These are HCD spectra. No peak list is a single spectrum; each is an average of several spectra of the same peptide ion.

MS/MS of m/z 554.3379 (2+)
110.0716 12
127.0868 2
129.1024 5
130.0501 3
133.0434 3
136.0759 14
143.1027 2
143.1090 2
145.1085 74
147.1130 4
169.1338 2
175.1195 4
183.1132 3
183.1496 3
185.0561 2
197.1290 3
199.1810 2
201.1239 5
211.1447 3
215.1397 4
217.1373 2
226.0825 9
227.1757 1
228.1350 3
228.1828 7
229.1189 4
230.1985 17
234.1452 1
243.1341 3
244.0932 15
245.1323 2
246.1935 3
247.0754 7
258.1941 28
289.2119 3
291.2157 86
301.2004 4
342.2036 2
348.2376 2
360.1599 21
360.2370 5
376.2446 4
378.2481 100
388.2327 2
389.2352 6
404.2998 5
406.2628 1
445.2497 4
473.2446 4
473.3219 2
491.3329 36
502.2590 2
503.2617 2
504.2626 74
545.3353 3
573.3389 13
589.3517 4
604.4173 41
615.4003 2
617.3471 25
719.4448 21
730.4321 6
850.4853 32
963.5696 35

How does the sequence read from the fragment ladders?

The neutral mass calculated from the precursor m/z 554.3379 and charge 2+ is 1106.661 Da.

y ladder, read from the C-terminal end, beginning with water plus a proton (19.018):
y1 291.2157: +272.1979 = K(+144.10)
y2 378.2481: +87.0324 = S
y3 491.3329: +113.0848 = L/I
y4 604.4173: +113.0844 = L/I
y5 719.4448: +115.0275 = D
y6 850.4853: +131.0405 = M
What is left from the last y ion to MH+: 257.18 = L/I with the terminal +144.10

Stepping through the b ions from the N-terminus, beginning from a proton (1.007):
b1 258.1941: +257.1868 = L/I with the terminal +144.10
b2 389.2352: +131.0411 = M
b3 504.2626: +115.0274 = D
b4 617.3471: +113.0845 = L/I
b5 730.4321: +113.0850 = L/I
Gap from the last b ion to MH+ - H2O: 359.23 = a gap that may be K(+144.10) + S (this step gives no order)

Match: (itraq4)-LMDLLSK(itraq4), calculated mass 1106.661 Da. These steps cannot tell L from I.

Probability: 0.99
What each peak is:
cleaved tag	145.1085
int LS-H2O	183.1132
int LL-CO	199.1810
int LS	201.1239
int LL	227.1757
int DL	229.1189
a(1)	230.1985
int MD	247.0754
b(1)	258.1941
y(1)	291.2157
int DLL	342.2036
int MDL	360.1599
y(2)-H2O	360.2370
y(2)	378.2481
b(2)	389.2352
int MDLL	473.2446
y(3)-H2O	473.3219
y(3)	491.3329
b(3)	504.2626
precursor-H2O 2+	545.3353
a(4)	589.3517
y(4)	604.4173
b(4)	617.3471
y(5)	719.4448
b(5)	730.4321
y(6)	850.4853